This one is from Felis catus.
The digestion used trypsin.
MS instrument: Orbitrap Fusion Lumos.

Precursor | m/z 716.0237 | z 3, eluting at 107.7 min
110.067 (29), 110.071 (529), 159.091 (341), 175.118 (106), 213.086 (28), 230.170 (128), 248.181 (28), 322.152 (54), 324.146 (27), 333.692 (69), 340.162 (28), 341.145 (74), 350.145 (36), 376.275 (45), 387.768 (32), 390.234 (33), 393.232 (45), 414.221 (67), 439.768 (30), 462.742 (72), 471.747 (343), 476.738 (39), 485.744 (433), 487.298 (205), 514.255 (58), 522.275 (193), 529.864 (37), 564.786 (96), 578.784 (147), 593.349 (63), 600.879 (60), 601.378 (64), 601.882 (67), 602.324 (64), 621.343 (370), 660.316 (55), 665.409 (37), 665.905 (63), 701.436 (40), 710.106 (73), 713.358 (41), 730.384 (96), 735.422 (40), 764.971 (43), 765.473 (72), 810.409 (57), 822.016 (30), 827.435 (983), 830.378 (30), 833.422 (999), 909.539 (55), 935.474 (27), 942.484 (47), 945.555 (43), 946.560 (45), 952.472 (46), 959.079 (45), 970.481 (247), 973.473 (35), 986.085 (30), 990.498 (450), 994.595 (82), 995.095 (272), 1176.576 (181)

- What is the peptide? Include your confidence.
  (+229.16)-YEVPDHWYPQDLQAR (0.99)

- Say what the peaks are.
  [(110.071, "immonium H"), (159.091, "immonium W"), (175.118, "y1"), (213.086, "internal PD"), (230.170, "intact tag"), (324.146, "internal HW"), (341.145, "internal PQD"), (350.145, "internal PDH"), (393.232, "b1"), (414.221, "y7 2+"), (476.738, "b6-H2O 2+"), (485.744, "b6 2+"), (487.298, "y4"), (522.275, "b2"), (578.784, "b7 2+"), (593.349, "a3"), (602.324, "y5"), (621.343, "b3"), (660.316, "b8 2+"), (713.358, "y6-NH3"), (730.384, "y6"), (810.409, "y7-NH3"), (827.435, "y7"), (830.378, "b11 2+"), (833.422, "b5"), (942.484, "a6"), (952.472, "b6-H2O"), (970.481, "b6"), (973.473, "y8-NH3"), (990.498, "y8"), (1176.576, "y9")]

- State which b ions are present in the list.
  b1, b2, b3, b5, b6, b7, b8 and b11.

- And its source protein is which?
  glutathione transferase (A0ABI7ZEY2), residues 115 to 129 (not unique: other genes encoding it, 2).